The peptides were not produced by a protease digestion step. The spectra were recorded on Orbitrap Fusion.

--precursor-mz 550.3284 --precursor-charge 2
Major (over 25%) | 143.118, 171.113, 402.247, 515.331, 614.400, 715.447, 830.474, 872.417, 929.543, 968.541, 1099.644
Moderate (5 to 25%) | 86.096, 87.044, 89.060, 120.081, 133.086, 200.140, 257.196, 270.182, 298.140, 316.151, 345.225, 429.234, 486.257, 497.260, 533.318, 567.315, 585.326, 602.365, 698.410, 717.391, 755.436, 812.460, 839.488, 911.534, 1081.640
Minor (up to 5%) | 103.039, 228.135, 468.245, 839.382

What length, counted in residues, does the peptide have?
Residue count: 11.

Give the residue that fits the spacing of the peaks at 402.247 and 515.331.
The residue mass of leucine or isoleucine (L/I) is 113.084, which matches the gap of 113.084.

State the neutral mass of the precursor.
Evaluating 2 × (m/z − 1.00728) gives 1098.642 Da.

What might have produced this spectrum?
AVVDTVIGGRL 99%

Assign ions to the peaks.
mz,ion
86.10,imm L/I
143.12,a2
171.11,b2
228.14,internal-IGG
270.18,b3
298.14,internal-VDT-H2O
316.15,internal-VDT
345.23,y3
402.25,y4
429.23,internal-DTVI
468.25,b5-H2O
486.26,b5
515.33,y5
567.32,b6-H2O
585.33,b6
614.40,y6
698.41,b7
715.45,y7
755.44,b8
812.46,b9
830.47,y8
911.53,y9-H2O
929.54,y9
1099.64,p